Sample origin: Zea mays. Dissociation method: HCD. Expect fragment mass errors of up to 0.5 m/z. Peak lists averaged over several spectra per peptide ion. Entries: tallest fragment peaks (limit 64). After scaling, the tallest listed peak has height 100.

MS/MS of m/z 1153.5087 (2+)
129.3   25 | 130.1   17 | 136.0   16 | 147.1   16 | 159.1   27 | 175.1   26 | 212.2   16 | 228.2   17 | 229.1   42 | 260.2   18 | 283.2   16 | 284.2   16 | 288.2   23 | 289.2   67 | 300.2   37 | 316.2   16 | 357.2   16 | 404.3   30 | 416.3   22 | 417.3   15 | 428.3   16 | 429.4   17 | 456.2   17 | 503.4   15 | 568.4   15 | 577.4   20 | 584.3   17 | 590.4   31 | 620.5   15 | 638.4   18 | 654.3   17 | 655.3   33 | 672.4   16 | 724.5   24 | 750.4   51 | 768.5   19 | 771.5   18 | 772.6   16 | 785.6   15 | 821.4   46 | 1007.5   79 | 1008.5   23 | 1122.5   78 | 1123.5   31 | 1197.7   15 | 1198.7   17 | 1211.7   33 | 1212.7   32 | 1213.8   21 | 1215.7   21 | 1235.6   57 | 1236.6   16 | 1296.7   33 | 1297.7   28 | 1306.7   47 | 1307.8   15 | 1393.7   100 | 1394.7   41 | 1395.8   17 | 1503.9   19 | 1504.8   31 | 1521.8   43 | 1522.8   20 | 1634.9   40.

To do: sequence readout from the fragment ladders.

The precursor, m/z 1153.5087 with charge state 2+, has neutral mass 2305.003 Da.

The y series goes from the C-terminus, and its starting value is water plus a proton (19.018):
y1 175.1: +156.1 = R
y? 289.2: +114.1 = tentatively N, or G + G
y? 404.3: +115.1 = D
y? 503.4: +99.1 = V
y? 590.4: +87.0 = S
y? 750.4: +160.0 = a gap consistent with C + G
y? 821.4: +71.0 = A
y? 1007.5: +186.1 = W
y? 1122.5: +115.0 = D
y? 1235.6: +113.1 = L/I
y? 1306.7: +71.1 = A
y? 1393.7: +87.0 = S
y? 1521.8: +128.1 = K/Q
y? 1634.9: +113.1 = L/I
Gap from the last y ion to MH+: 671.1 = residues not identified by this step

The b series goes from the N-terminus, and its starting value is a proton (1.007):
b2 229.1: +228.1 = a gap consistent with D + L/I, or E + V, or M + P, or N + N
b3 300.2: +71.1 = A
b4 429.4: +129.2 = E
b? 672.4: +243.0 = a gap consistent with D + K/Q, or E + N, or G + W, or R + S
b? 785.6: +113.2 = L/I

Putting the steps together: [gap 228.1]AE[gap 243.0]L(K/Q)SALDWA[gap 160.0]SVD[gap 114.1]R. This is not a full sequence. L is written for L/I.

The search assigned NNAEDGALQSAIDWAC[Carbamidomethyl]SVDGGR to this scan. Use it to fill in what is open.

228.1: NN, 228.086 by calculation
243.0: DGA, 243.086 by calculation
160.0: C[Carbamidomethyl], 160.031 by calculation
114.1: GG, 114.043 by calculation
Its calculated mass is 2305.003 Da, and the precursor gives 2305.003.

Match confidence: 99%
Matched peaks: y1 175.1, y3 289.2, y4 404.3, y5 503.4, y6 590.4, y7 750.4, y8 821.4, y9 1007.5, y10 1122.5, y11 1235.6, y12 1306.7, y13 1393.7, y14 1521.8, y15 1634.9, b2 229.1, b3 300.2, b4 429.4, b7 672.4, b8 785.6, b2-NH3 212.2, b3-NH3 283.2, b6-NH3 584.3, b7-H2O 654.3, b7-NH3 655.3, b8-NH3 768.5, imm(W) 159.1, y9 isotope 1008.5, y10 isotope 1123.5, y11 isotope 1236.6, y12 isotope 1307.8, y13 isotope 1394.7, y14 isotope 1522.8